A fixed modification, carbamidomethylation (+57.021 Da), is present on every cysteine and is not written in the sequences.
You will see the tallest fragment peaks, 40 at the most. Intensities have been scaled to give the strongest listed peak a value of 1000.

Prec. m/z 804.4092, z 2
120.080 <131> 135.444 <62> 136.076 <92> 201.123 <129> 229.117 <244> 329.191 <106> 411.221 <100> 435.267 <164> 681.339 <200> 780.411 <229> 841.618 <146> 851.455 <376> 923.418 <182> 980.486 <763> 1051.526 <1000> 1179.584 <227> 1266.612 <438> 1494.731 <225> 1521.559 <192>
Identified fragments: y9 1051.526, y8 980.486, y11 1266.612, y7 851.455, b2 229.117, y6 780.411, y10 1179.584, y13 1494.731, y5 681.339, y3 435.267, immonium F 120.080, a2 201.123, b4-H2O 411.221
Peptide call: IDLSQAEAVMDFIR (99%)
PTMs: none | Elemental formula: C70H114N18O23S | Calculated mass: 1606.8025 Da | Mass error: +0.8 ppm | Matched intensity: 84% | Bonds covered: 10 of 13 | Protein match: tRNA modification GTPase MnmE (mnmE, Q931E1) | Species: Staphylococcus aureus | Neutral mass: 1606.804 Da | Order not fixed by the main ion series: M10-D11, F12-R14

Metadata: The sample derives from Staphylococcus aureus. Peptides were produced with trypsin as the protease. Instrument: Orbitrap Fusion Lumos.